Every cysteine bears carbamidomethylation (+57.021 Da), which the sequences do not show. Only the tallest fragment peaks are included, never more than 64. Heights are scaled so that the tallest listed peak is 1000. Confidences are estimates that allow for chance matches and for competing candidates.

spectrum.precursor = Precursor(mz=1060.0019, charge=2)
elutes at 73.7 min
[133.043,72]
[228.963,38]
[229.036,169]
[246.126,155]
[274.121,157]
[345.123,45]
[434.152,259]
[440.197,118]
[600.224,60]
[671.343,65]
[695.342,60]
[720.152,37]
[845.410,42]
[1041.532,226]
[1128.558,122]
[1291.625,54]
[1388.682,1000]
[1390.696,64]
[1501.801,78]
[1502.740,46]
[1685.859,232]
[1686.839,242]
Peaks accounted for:
y6 671.343
y8 845.410
y10 1041.532
y11 1128.558
y12 1291.625
y13 1388.682
y16 1685.859
b2 274.121
b3 434.152
b5-H2O 600.224
a1 133.043
a2 246.126
internal CPS 345.123
Leading candidate: CICPSLPYSPVSSPQSSPR
How sure: 0.90
Other possibilities: none
PTMs: only the fixed ones | Elemental formula: C90H143N25O30S2 | Calculated monoisotopic mass: 2117.9874 Da | Species: Homo sapiens | Order taken from the database: C1-I2, P4-L6, P10-V11, P14-R19

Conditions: Organism(s): Homo sapiens. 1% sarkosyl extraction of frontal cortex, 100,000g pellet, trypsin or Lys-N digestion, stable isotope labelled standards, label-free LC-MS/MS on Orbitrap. Experimental condition: material: frontal cortex; clinical group: Alzheimer's disease. Peptides were generated by digestion with trypsin. The fragmentation method was HCD, and the measurements were made on Orbitrap Eclipse.